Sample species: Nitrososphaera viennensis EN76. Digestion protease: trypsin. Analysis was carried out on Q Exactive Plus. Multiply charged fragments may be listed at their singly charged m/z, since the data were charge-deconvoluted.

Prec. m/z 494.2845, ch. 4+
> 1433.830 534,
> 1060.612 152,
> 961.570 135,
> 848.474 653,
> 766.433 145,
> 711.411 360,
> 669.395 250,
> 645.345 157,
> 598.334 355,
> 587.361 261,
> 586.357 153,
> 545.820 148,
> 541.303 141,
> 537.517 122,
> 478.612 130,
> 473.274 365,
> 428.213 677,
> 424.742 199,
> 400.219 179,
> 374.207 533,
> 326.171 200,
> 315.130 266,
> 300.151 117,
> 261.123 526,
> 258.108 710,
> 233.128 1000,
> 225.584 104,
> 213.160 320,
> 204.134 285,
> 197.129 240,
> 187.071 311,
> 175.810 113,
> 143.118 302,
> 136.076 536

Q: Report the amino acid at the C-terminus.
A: Lysine, symbol K.

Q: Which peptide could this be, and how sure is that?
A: AGELGIPYLVIHLGSHLGK
Match probability: 99%

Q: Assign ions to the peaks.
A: 233.128 int PY-CO, 258.108 b3, 428.213 b5, 848.474 y8, 136.076 immonium Y, 1433.830 b14, 374.207 int IPY, 261.123 int PY, 473.274 int PYLV, 711.411 y7, 598.334 y6, 213.160 int LV, 187.071 int GE, 204.134 y2, 587.361 y11 2+, 424.742 y8 2+, 400.219 a5, 586.357 int PYLVI, 1060.612 y10, 541.303 b6, 961.570 y9, 478.612 y13 3+

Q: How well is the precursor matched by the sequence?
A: theoretical_mz=494.2847; error=-0.5 ppm.